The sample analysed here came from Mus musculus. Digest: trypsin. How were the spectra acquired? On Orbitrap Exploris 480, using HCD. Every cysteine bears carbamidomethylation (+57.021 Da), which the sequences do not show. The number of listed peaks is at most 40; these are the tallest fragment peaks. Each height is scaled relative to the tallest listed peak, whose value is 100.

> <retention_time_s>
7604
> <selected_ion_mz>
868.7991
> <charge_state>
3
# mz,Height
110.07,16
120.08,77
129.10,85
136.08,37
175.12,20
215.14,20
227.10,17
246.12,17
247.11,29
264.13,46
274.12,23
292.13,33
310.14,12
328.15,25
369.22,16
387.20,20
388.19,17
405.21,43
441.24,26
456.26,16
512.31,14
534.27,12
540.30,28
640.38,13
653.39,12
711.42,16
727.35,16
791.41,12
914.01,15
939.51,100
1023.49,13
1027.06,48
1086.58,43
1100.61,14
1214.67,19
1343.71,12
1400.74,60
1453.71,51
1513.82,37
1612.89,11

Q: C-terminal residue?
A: The residue is arginine (R).

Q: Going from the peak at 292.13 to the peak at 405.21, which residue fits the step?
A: The match is leucine or isoleucine (L/I): gap 113.08, residue mass 113.08.

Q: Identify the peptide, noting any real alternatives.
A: QYLFPETLVIGEKFPMAAISPPR [0.99]

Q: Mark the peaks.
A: 120.08 [imm. F], 136.08 [imm. Y], 175.12 [y1], 215.14 [int. TL], 227.10 [int. PE], 264.13 [a2], 274.12 [b2-H2O], 292.13 [b2], 310.14 [int. PET-H2O], 328.15 [int. PET], 369.22 [y3], 387.20 [b3-H2O], 388.19 [b3-NH3], 405.21 [b3], 441.24 [int. PETL], 456.26 [y4], 534.27 [b4-H2O], 540.30 [int. PETLV], 640.38 [y6], 653.39 [int. PETLVI], 711.42 [y7], 914.01 [y17 2+], 939.51 [y9], 1027.06 [y19 2+], 1086.58 [y10], 1100.61 [y20 2+], 1214.67 [y11], 1343.71 [y12], 1400.74 [y13], 1513.82 [y14], 1612.89 [y15]

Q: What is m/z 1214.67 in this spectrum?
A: m/z 1214.67 represents y11, namely the last 11 residues (KFPMAAISPPR), charge 1+.

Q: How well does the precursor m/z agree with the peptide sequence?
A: Expected m/z 868.8013; deviation -2.6 ppm.

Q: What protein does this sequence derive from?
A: Alpha-1,6-mannosyl-glycoprotein 2-beta-N-acetylglucosaminyltransferase (Mgat2, Q921V5), residues 399 to 421.